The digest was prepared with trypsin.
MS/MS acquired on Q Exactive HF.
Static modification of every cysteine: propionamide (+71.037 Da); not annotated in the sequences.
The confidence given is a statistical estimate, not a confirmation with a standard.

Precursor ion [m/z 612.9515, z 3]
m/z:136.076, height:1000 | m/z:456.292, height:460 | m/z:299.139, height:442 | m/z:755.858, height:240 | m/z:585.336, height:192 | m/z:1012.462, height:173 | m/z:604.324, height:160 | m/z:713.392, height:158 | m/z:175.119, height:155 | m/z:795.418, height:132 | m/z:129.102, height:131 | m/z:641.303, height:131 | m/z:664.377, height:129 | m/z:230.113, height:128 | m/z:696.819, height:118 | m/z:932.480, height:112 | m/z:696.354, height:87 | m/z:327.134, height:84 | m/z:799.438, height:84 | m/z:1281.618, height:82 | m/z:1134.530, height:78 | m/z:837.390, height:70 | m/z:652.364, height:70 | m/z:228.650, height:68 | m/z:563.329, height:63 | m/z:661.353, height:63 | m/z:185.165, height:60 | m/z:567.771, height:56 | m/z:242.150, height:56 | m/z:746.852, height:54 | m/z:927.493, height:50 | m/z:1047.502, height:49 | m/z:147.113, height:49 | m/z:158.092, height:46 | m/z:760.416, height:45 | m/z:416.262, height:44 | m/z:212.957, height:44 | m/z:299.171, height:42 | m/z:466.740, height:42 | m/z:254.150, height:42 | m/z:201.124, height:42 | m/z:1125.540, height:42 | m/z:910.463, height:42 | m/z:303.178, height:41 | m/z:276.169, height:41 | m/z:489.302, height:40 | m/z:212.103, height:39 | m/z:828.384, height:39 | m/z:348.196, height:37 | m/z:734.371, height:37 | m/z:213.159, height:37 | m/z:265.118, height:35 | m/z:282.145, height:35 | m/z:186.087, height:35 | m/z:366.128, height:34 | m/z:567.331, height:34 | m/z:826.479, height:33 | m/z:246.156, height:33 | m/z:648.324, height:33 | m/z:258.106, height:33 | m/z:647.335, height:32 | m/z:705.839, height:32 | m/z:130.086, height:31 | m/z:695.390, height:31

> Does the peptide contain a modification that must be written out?
Modifications to report: none.

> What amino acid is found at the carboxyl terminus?
R, that is, arginine.

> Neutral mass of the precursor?
M = (m/z − 1.00728) × 3 = 1835.833 Da.

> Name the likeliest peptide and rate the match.
YYTQFSDHMTFLQR [confident]

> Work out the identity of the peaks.
imm Y	136.08
y1-NH3	158.09
y1	175.12
int TQ-H2O	212.10
int TQ	230.11
int LQ	242.15
int YT	265.12
a2	299.14
y2	303.18
b2	327.13
y3	416.26
y7^2+	466.74
y4	563.33
y9^2+	567.77
y10^2+	641.30
y5	664.38
y11-NH3^2+	696.82
y12-H2O^2+	746.85
y12^2+	755.86
y6	795.42
y13-H2O^2+	828.38
y13^2+	837.39
y7	932.48
y8	1047.50
y9	1134.53
Likely interfering peptide: FKLEESYDLQEPLAR (3+), giving y2 246.16, b2 276.17, y4 456.29, y5 585.34, b5 647.34, y6 713.39, b6 734.37, y7 826.48, b8 1012.46, b9 1125.54